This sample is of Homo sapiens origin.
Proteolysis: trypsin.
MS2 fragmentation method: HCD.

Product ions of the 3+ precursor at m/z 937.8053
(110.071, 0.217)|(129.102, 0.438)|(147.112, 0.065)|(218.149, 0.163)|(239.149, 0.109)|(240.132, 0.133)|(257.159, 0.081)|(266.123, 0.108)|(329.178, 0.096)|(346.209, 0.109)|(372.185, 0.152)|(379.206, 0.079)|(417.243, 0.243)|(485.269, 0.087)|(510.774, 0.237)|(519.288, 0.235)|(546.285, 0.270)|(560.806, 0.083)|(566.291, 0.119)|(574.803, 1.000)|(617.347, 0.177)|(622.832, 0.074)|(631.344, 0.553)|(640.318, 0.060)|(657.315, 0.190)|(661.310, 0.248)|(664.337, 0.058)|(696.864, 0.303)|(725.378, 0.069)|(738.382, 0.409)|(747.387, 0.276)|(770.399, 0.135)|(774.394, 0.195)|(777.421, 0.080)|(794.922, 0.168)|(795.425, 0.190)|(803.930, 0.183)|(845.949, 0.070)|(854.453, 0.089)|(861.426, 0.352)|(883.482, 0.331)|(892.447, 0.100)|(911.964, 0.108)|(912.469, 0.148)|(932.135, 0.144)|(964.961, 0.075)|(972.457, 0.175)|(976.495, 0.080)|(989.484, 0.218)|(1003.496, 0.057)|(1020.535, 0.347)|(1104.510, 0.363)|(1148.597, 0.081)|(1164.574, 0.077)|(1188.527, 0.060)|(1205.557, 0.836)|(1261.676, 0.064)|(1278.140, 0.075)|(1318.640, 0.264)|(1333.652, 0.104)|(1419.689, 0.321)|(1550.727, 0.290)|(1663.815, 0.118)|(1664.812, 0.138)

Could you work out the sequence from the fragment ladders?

Precursor (3+) at m/z 937.8053: neutral mass 2810.394 Da.

y series (read from the C-terminus; start 19.018, water plus a proton):
y1 147.112: +128.094 = K
y2 218.149: +71.037 = A
y3 346.209: +128.060 = Q
y4 417.243: +71.034 = A
y5 546.285: +129.042 = E
y6 661.310: +115.025 = D
y7 774.394: +113.084 = L/I
y8 861.426: +87.032 = S
y9 989.484: +128.058 = Q
y10 1104.510: +115.026 = D
y11 1205.557: +101.047 = T
y12 1318.640: +113.083 = L/I
y13 1419.689: +101.049 = T
y14 1550.727: +131.038 = M
y15 1663.815: +113.088 = L/I
What remains between the final y ion and the whole peptide (MH+)? 1147.59 = a gap, left open

The b series goes from the N-terminus, and its starting value is a proton (1.007):
b2 257.159: +256.152 = possibly K + Q
b3 372.185: +115.026 = D
b4 485.269: +113.084 = L/I
b6 657.315: +172.046 = possibly D + G
b7 770.399: +113.084 = L/I
b8 883.482: +113.083 = L/I
b9 1020.535: +137.053 = H
b10 1148.597: +128.062 = Q
b11 1261.676: +113.079 = L/I

From these steps alone: [256.152 Da]DL[172.046 Da]LLHQLMTLTDQSLDEAQAK. L is written for L/I.

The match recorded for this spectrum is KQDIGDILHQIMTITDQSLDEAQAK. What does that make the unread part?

The gap of 256.152 is KQ, calculated 256.154.
The gap of 172.046 is GD, calculated 172.048.
Calculated mass 2810.412 Da; observed 2810.394 Da.

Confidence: 99%
Matched peaks: 147.11 -> y1, 218.15 -> y2, 346.21 -> y3, 417.24 -> y4, 546.29 -> y5, 661.31 -> y6, 774.39 -> y7, 861.43 -> y8, 989.48 -> y9, 1104.51 -> y10, 1205.56 -> y11, 1318.64 -> y12, 1419.69 -> y13, 1550.73 -> y14, 1663.82 -> y15, 964.96 -> y17²⁺, 1278.14 -> y23²⁺, 257.16 -> b2, 372.19 -> b3, 485.27 -> b4, 657.32 -> b6, 770.40 -> b7, 883.48 -> b8, 1020.54 -> b9, 510.77 -> b9²⁺, 1148.60 -> b10, 574.80 -> b10²⁺, 1261.68 -> b11, 631.34 -> b11²⁺, 696.86 -> b12²⁺, 747.39 -> b13²⁺, 803.93 -> b14²⁺, 854.45 -> b15²⁺, 911.96 -> b16²⁺, 129.10 -> y1-H2O, 329.18 -> y3-NH3, 972.46 -> y9-NH3, 1188.53 -> y11-NH3, 1333.65 -> y24-NH3²⁺, 239.15 -> b2-H2O, 240.13 -> b2-NH3, 566.29 -> b10-NH3²⁺, 622.83 -> b11-NH3²⁺, 738.38 -> b13-H2O²⁺, 794.92 -> b14-H2O²⁺, 932.14 -> precursor-NH3³⁺, 266.12 -> internal-HQ, 379.21 -> internal-LHQ, 110.07 -> H immonium, 795.43 -> b14-H2O²⁺ isotope, 912.47 -> b16²⁺ isotope, 1664.81 -> y15 isotope